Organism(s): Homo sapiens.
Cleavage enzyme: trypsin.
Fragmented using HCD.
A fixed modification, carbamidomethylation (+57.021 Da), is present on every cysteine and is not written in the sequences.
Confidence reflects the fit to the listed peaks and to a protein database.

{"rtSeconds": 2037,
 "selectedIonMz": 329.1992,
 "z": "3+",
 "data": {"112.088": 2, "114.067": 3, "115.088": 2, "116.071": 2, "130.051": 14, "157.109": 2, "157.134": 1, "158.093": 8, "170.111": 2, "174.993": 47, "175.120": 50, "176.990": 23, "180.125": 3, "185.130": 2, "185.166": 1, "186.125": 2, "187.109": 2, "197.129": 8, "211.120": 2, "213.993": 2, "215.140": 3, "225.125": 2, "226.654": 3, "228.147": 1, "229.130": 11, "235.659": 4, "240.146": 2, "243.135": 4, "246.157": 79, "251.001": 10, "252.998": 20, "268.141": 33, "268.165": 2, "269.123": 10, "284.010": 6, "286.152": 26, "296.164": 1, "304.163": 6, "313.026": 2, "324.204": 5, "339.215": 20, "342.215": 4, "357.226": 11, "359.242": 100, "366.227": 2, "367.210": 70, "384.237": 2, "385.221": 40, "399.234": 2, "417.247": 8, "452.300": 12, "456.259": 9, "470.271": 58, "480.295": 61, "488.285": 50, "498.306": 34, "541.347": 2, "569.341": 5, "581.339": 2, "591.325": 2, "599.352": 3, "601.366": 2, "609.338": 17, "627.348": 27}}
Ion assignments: 175.120 = y1 +R, 246.157 = y2 +A, 359.242 = y3 +L, 180.125 = y3++, 488.285 = y4 +E, 601.366 = y5 +L, 286.152 = b2 +ER, 385.221 = b3 +V, 498.306 = b4 +L, 627.348 = b5 +E, 157.109 = y1-H2O, 158.093 = y1-NH3, 228.147 = y2-H2O, 229.130 = y2-NH3, 342.215 = y3-NH3, 470.271 = y4-H2O, 268.141 = b2-H2O, 269.123 = b2-NH3, 367.210 = b3-H2O, 480.295 = b4-H2O, 609.338 = b5-H2O, 357.226 = a3, 599.352 = a5, 157.134 = LA-CO internal, 185.130 = LA internal, 215.140 = LE-CO internal, 225.125 = LE-H2O internal, 243.135 = LE internal, 112.088 = imm. R-NH3
Peptide call: ERVLELAR, probability 99%
Modifications: none; Precursor error: +4.2 ppm; Bonds covered: 6 of 7; From protein: Metal transporter CNNM3 (CNNM3, Q8NE01); Organism: Homo sapiens; Order taken from the database: E1-R2